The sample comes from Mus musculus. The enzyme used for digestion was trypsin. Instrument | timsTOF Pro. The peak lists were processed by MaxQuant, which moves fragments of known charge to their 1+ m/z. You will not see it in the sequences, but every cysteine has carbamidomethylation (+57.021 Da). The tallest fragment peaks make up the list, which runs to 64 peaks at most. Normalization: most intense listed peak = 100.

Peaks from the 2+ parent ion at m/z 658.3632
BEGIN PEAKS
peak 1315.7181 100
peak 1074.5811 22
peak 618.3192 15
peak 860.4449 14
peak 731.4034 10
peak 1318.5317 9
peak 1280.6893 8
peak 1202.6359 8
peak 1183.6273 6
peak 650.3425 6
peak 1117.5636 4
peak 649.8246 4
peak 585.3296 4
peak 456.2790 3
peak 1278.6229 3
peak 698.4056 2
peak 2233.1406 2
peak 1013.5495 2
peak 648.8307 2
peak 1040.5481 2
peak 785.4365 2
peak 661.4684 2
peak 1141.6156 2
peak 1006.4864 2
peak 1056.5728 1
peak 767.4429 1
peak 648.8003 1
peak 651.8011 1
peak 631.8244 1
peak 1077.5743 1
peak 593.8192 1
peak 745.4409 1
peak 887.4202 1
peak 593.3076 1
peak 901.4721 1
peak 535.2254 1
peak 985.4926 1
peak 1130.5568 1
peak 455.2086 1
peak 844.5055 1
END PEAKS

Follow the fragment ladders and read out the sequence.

Converting the precursor at m/z 658.3632 (2+) to neutral mass gives 1314.712 Da.

y series, read from the C-terminus, starting from water plus a proton (19.018):
y? 618.3192: +599.3014 = an open gap
y? 731.4034: +113.0842 = L/I
y? 860.4449: +129.0415 = E
y? 1074.5811: +214.1362 = a gap (could be L/I + T, in either order)
y? 1202.6359: +128.0548 = Q
Subtracting the last y ion from MH+: 113.08 = L/I

b series from the N-terminal end, starting value H+ (1.007):
b? 456.2790: +455.2717 = an open gap
b? 585.3296: +129.0506 = E
b? 698.4056: +113.0760 = L/I
b? 785.4365: +87.0309 = S
b? 1013.5495: +228.1130 = a gap (could be D + L/I, or E + V, or M + P, in either order)
b? 1141.6156: +128.0661 = Q
The gap from the last b ion to the whole peptide (MH+, less water) is 156.09, which corresponds to R

Putting the steps together: LQ(214.1362 Da)ELS(228.1130 Da)QR. This is not a full sequence. Each L may be isoleucine.

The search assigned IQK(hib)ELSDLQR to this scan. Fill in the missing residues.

K(hib) accounts for the 214.1362 gap (calc. 214.132).
DL accounts for the 228.1130 gap (calc. 228.111).
The whole peptide comes to 1314.714 Da, against 1314.712 measured.

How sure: 0.90
Fragment matches: 618.32 -> y5 | 731.40 -> y6 | 860.44 -> y7 | 1074.58 -> y8 | 1202.64 -> y9 | 456.28 -> b3 | 585.33 -> b4 | 698.41 -> b5 | 785.44 -> b6 | 1013.55 -> b8 | 1141.62 -> b9 | 1056.57 -> y8-H2O | 593.31 -> y9-NH3(2+) | 1315.72 -> precursor